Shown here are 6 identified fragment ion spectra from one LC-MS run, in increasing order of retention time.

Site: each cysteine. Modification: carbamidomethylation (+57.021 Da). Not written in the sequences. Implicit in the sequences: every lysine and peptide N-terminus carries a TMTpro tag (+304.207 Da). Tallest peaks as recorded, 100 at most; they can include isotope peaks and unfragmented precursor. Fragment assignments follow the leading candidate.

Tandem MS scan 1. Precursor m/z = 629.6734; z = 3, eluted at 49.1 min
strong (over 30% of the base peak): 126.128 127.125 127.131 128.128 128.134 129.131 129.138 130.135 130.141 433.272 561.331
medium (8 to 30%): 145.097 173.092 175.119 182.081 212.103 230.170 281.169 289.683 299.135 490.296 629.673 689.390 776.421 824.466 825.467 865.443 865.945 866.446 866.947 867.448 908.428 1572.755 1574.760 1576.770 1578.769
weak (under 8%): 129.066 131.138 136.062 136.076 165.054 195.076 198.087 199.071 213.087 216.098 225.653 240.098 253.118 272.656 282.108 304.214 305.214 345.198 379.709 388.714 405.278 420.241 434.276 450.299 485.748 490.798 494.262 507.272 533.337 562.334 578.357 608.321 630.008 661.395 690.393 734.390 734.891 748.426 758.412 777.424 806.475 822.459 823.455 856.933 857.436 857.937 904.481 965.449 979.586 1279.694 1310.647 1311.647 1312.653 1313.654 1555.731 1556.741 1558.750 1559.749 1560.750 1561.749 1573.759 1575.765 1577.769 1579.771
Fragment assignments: 175.119 y1, 304.214 y2++, 979.586 y6, 490.296 y6++, 1279.694 y9, 734.390 y11++, 420.241 b1, 507.272 b2, 608.321 b3, 908.428 b6, 965.449 b7, 806.475 y4-NH3, 629.673 precursor+++, 305.214 intact tag, 126.128 reporter ion, 127.125 reporter ion, 127.131 reporter ion, 128.128 reporter ion, 128.134 reporter ion, 129.131 reporter ion, 129.138 reporter ion, 130.135 reporter ion, 130.141 reporter ion, 131.138 reporter ion, 490.798 y6++ isotope, 630.008 precursor+++ isotope, 734.891 y11++ isotope
Sequence: DSTGQDGVSEKR, good
Precursor mass error: -0.4 ppm
Bonds covered: 7 of 11
Protein's organism: Homo sapiens
Order taken from the database: G4-D6, V8-E10

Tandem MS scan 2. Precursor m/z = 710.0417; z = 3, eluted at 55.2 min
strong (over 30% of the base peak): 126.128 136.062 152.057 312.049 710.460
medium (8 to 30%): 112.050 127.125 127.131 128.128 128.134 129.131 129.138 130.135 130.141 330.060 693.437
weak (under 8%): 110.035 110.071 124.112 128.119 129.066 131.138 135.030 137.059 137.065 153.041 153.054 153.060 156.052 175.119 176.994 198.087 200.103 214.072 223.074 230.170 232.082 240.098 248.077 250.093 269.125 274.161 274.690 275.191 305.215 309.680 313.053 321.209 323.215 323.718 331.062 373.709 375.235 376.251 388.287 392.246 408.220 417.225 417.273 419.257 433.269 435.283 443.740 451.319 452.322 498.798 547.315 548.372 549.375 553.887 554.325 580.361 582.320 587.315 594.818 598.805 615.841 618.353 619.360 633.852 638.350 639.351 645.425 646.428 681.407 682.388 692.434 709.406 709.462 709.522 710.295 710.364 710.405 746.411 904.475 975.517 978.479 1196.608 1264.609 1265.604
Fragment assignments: 451.319 y1, 580.361 y2, 681.407 y3, 419.257 b2, 547.315 b3, 618.353 b4, 746.411 b5, 904.475 b7, 975.517 b8, 305.215 intact tag, 126.128 reporter ion, 127.125 reporter ion, 127.131 reporter ion, 128.128 reporter ion, 128.134 reporter ion, 129.131 reporter ion, 129.138 reporter ion, 130.135 reporter ion, 130.141 reporter ion, 131.138 reporter ion, 452.322 y1 isotope, 619.360 b4 isotope
Sequence: GGQAQSAASGAEQTEK, good
Precursor mass error: -1.0 ppm
Bonds covered: 9 of 15
Protein's organism: Homo sapiens
Order taken from the database: G1-G2, S6-A7, S9-Q13

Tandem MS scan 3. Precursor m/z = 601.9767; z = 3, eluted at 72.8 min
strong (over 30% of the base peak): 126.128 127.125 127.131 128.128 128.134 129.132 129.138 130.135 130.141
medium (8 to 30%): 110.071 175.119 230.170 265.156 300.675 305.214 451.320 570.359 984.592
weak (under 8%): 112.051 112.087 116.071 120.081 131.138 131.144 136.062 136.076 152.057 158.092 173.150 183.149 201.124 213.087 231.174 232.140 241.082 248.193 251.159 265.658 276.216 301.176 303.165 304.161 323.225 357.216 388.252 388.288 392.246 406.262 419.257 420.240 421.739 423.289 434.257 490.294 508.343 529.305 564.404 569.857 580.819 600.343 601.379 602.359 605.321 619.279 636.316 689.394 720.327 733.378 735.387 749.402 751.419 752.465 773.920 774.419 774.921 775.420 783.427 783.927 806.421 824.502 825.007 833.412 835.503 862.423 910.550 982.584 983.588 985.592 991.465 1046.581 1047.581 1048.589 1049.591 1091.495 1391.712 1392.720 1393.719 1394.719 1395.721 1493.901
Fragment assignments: 175.119 y1, 232.140 y2, 619.279 y6, 720.327 y7, 833.412 y8, 1091.495 y10, 392.246 b1, 529.305 b2, 265.156 b2++, 600.343 b3, 300.675 b3++, 357.216 b4++, 421.739 b5++, 158.092 y1-NH3, 110.071 imm H, 112.087 imm R-NH3, 305.214 intact tag, 126.128 reporter ion, 127.125 reporter ion, 127.131 reporter ion, 128.128 reporter ion, 128.134 reporter ion, 129.132 reporter ion, 129.138 reporter ion, 130.135 reporter ion, 130.141 reporter ion, 131.138 reporter ion, 131.144 reporter ion, 265.658 b2++ isotope, 301.176 b3++ isotope
Sequence: SHALEELTSANDGR, firm
Precursor mass error: -0.0 ppm
Bonds covered: 10 of 13
Protein's organism: Homo sapiens
Order taken from the database: S9-D12

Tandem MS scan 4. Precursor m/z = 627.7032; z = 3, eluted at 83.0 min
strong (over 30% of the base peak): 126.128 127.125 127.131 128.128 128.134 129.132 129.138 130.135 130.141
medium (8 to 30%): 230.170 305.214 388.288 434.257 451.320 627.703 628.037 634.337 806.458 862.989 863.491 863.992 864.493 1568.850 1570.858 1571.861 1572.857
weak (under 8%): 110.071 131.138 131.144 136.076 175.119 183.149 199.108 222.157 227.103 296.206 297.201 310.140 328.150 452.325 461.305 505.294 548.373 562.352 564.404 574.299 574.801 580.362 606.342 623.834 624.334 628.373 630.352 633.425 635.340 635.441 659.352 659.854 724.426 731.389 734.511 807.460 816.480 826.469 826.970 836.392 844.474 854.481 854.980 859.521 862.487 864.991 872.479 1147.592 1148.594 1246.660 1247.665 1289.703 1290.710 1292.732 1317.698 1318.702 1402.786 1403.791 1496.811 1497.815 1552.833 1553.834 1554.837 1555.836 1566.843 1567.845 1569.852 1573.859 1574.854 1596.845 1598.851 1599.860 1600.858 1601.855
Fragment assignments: 451.320 y1, 564.404 y2, 635.441 y3, 734.511 y4, 724.426 y10++, 434.257 b1, 1147.592 b7, 574.299 b7++, 1246.660 b8, 623.834 b8++, 1317.698 b9, 659.352 b9++, 630.352 b3-NH3, 872.479 b5-NH3, 1289.703 a9, 627.703 precursor+++, 305.214 intact tag, 126.128 reporter ion, 127.125 reporter ion, 127.131 reporter ion, 128.128 reporter ion, 128.134 reporter ion, 129.132 reporter ion, 129.138 reporter ion, 130.135 reporter ion, 130.141 reporter ion, 131.138 reporter ion, 131.144 reporter ion, 452.325 y1 isotope, 574.801 b7++ isotope, 624.334 b8++ isotope, 628.037 precursor+++ isotope, 628.373 precursor+++ 2nd isotope, 659.854 b9++ isotope, 1148.594 b7 isotope, 1247.665 b8 isotope, 1290.710 a9 isotope, 1318.702 b9 isotope
Sequence: EGRLEEEVALK, firm
Precursor mass error: +0.7 ppm
Bonds covered: 5 of 10
Protein's organism: Homo sapiens
Order taken from the database: G2-E7
Probably co-isolated: EAEPIPETVKPEEK/4 at m/z 627.86, with 505.294 b2, 580.362 y2, 634.337 b3, 731.389 b4, 806.458 y4, 844.474 b5

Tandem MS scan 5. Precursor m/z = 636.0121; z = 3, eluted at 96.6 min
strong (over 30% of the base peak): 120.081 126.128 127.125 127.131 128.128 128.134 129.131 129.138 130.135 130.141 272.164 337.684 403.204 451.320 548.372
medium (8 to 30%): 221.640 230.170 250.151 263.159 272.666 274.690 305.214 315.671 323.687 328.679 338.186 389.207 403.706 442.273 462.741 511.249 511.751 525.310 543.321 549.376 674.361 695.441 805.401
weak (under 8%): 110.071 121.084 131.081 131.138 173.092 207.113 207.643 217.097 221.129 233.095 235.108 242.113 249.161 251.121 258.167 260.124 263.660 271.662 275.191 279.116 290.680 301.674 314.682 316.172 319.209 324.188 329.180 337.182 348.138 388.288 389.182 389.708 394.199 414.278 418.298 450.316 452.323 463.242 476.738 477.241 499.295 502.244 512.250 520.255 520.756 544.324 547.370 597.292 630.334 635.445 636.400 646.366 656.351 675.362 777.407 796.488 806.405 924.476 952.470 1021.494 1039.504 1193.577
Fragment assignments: 451.320 y1, 548.372 y2, 274.690 y2++, 695.441 y3, 796.488 y4, 442.273 b1, 221.640 b1++, 543.321 b2, 272.164 b2++, 674.361 b3, 337.684 b3++, 805.401 b4, 403.204 b4++, 952.470 b5, 476.738 b5++, 1039.504 b6, 520.255 b6++, 525.310 b2-H2O, 263.159 b2-H2O++, 656.351 b3-H2O, 328.679 b3-H2O++, 394.199 b4-H2O++, 1021.494 b6-H2O, 511.249 b6-H2O++, 1193.577 b8-H2O, 597.292 b8-H2O++, 414.278 a1, 646.366 a3, 777.407 a4, 924.476 a5, 630.334 precursor-NH3+++, 173.092 int AT, 207.113 int FS-CO, 217.097 int FS-H2O, 233.095 int TM, 235.108 int FS, 242.113 int SAT-H2O, 251.121 int MF-CO, 260.124 int SAT, 279.116 int MF, 110.071 imm H, 120.081 imm F, 305.214 intact tag, 126.128 reporter ion, 127.125 reporter ion, 127.131 reporter ion, 128.128 reporter ion, 128.134 reporter ion, 129.131 reporter ion, 129.138 reporter ion, 130.135 reporter ion, 130.141 reporter ion, 131.138 reporter ion, 121.084 imm F isotope, 263.660 b2-H2O++ isotope, 272.666 b2++ isotope, 275.191 y2++ isotope, 329.180 b3-H2O++ isotope, 338.186 b3++ isotope, 403.706 b4++ isotope, 452.323 y1 isotope, 477.241 b5++ isotope, 511.751 b6-H2O++ isotope, 512.250 b6-H2O++ 2nd isotope, 520.756 b6++ isotope, 544.324 b2 isotope, 549.376 y2 isotope, 675.362 b3 isotope, 806.405 b4 isotope
Sequence: HTMMFSATFPK, firm
Precursor mass error: +0.4 ppm
Bonds covered: 10 of 10
Order taken from the database: none

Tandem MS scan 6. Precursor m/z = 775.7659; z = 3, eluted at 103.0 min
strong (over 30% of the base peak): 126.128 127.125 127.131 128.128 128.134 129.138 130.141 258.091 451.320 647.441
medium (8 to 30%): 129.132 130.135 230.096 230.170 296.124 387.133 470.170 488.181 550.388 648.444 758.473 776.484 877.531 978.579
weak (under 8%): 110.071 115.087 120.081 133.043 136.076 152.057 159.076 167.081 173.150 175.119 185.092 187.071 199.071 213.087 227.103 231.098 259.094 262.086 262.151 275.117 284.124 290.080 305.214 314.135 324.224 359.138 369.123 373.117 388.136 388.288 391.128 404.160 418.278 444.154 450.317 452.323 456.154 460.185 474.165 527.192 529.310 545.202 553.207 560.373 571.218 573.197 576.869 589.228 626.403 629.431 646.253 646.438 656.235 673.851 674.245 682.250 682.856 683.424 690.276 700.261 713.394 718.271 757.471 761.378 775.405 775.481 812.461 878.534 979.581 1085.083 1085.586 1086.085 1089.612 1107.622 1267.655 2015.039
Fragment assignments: 175.119 y1, 262.151 y2, 761.378 y6, 305.214 intact tag, 126.128 reporter ion, 127.125 reporter ion, 127.131 reporter ion, 128.128 reporter ion, 128.134 reporter ion, 129.132 reporter ion, 129.138 reporter ion, 130.135 reporter ion, 130.141 reporter ion
Sequence: EKVLELEDELQESR, good
Precursor mass error: +1.6 ppm
Bonds covered: 3 of 13
Protein's organism: Homo sapiens
Order taken from the database: E1-D8, E9-E12

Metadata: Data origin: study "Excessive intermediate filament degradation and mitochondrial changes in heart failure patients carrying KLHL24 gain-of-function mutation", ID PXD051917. Taxonomy: Homo sapiens. Cardiomyocytes were lysed in SDS, reduced, alkylated, digested with trypsin, labelled with TMTpro, pooled and split into 20 high-pH fractions. FFPE heart tissue was digested label-free. Both were run on nanoLC C18 with Orbitrap Exploris 480 DDA. The sample was digested using trypsin. Instrument: Orbitrap Exploris 480; fragmentation: HCD.